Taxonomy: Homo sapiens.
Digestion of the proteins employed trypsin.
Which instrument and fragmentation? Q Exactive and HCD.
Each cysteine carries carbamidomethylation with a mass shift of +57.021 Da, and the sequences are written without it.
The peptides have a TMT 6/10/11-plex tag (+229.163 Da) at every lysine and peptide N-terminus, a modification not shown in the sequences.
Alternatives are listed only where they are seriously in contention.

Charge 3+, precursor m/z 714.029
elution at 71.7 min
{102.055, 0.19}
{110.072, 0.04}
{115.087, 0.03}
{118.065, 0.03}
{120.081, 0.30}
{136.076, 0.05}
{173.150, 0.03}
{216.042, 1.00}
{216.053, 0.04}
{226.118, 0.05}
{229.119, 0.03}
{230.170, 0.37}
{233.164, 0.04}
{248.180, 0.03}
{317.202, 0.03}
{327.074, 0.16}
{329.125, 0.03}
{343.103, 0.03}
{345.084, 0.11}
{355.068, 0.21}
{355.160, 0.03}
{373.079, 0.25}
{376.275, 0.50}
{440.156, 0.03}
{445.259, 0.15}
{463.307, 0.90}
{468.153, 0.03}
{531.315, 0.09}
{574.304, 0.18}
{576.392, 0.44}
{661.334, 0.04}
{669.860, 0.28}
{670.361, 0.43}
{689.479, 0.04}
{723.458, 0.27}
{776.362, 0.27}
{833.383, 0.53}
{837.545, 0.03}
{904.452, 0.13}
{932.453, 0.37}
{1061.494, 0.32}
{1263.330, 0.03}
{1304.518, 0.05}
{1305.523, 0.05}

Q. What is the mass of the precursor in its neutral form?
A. 2139.065 Da = 3 × (m/z − 1.00728).

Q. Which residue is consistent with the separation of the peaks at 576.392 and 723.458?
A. The gap is 147.066, which matches phenylalanine (F), residue mass 147.068.

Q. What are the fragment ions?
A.
376.275,y1
463.307,y2
576.392,y3
723.458,y4
317.202,b1
445.259,b2
574.304,b3
661.334,b4
776.362,b5
833.383,b6
932.453,b7
1061.494,b8
1304.518,b9
904.452,a7
229.119,internal VE
345.084,internal EY(+79.97)-CO
355.068,internal EY(+79.97)-H2O
373.079,internal EY(+79.97)
102.055,immonium E
120.081,immonium F
136.076,immonium Y
216.042,immonium Y(ph)
230.170,cleaved tag
1305.523,b9 13C

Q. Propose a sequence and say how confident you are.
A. SQESDGVEY(+79.97)IFISK (prob. 99%)

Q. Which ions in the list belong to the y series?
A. y1, y2, y3 and y4.

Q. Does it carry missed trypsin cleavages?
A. The peptide contains none.